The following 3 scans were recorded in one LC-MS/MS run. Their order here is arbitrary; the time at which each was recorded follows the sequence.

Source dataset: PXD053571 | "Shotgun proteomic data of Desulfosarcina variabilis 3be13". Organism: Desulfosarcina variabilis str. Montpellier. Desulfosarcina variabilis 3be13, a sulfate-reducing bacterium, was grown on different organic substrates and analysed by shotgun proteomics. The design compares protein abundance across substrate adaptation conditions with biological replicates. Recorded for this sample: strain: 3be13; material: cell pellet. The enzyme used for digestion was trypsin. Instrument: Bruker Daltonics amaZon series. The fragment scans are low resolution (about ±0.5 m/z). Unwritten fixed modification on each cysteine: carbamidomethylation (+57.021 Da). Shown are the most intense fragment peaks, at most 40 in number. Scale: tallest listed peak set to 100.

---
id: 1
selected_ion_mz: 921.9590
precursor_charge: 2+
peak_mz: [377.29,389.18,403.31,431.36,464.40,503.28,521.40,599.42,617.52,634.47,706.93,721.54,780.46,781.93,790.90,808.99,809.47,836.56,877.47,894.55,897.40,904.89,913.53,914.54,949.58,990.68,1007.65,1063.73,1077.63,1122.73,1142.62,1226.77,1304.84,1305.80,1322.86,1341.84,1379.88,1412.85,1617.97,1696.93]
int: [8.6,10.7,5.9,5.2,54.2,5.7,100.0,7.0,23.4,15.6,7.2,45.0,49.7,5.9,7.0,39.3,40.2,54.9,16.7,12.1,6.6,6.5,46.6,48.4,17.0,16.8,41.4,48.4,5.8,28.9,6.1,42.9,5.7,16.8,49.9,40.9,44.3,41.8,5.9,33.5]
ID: IIGFADYNIDSIGSMVK
Reliability: 0.99
Close rivals: none
Annotation:
mz,ion
521.40,y5
836.56,y8
464.40,y4
1322.86,b12
780.46,b7
1063.73,y10
721.54,y7
1379.88,b13
1226.77,y11
1412.85,y13
1007.65,b9
1341.84,y12
808.99,y15^2+
1696.93,b16
1122.73,b10
617.52,b6
949.58,y9
990.68,b9-NH3
1305.80,b12-NH3
877.47,b8-NH3
634.47,y6
894.55,b8
377.29,y3
706.93,y13^2+
599.42,b6-H2O
403.31,a4
503.28,y5-H2O
1304.84,b12-H2O
431.36,b4
Eluted at 173.2 min

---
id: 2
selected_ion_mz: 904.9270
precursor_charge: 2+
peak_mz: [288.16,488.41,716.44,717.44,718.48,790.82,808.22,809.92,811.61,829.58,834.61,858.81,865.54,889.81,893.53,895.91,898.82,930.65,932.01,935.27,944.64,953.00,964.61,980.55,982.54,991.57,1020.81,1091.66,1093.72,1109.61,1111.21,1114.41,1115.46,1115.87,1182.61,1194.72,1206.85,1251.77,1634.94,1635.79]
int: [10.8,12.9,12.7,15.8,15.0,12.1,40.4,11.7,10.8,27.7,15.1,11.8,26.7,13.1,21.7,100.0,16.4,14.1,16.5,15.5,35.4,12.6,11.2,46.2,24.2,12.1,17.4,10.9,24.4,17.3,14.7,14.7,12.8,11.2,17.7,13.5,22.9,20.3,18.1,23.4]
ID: VEMGWIIDFCAQALR
Reliability: 0.99
Close rivals: none
Annotation:
mz,ion
895.91,precursor-H2O^2+
980.55,y8
944.64,b8
829.58,b7
865.54,y7
1093.72,y9
1206.85,y10
1251.77,b10
1634.94,b14
718.48,y6
716.44,b6
1091.66,b9
811.61,b7-H2O
Eluted at 213.8 min

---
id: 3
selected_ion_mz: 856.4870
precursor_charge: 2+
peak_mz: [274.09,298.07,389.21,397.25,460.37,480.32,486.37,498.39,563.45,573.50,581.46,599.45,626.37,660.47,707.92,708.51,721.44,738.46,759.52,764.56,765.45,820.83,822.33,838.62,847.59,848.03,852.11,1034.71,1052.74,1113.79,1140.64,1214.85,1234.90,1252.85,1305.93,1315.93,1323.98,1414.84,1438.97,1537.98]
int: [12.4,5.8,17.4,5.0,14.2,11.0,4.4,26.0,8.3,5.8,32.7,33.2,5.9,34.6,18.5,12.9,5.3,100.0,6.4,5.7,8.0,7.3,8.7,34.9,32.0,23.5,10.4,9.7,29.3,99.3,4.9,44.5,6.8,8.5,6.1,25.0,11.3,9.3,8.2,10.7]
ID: AIIVTTPQEVSLADVR
Reliability: 0.99
Close rivals: none
Annotation:
mz,ion
1113.79,y10
1214.85,y11
660.47,y6
599.45,b6
581.46,b6-H2O
847.59,precursor-H2O^2+
1052.74,b10
498.39,b5
1315.93,y12
707.92,y13^2+
389.21,y3
460.37,y4
1323.98,b13
480.32,b5-H2O
1537.98,b15
1034.71,b10-H2O
1414.84,y13
1252.85,b12
1438.97,b14
1234.90,b12-H2O
759.52,y7
1305.93,b13-H2O
573.50,y5
764.56,y14^2+
397.25,b4
Eluted at 134.8 min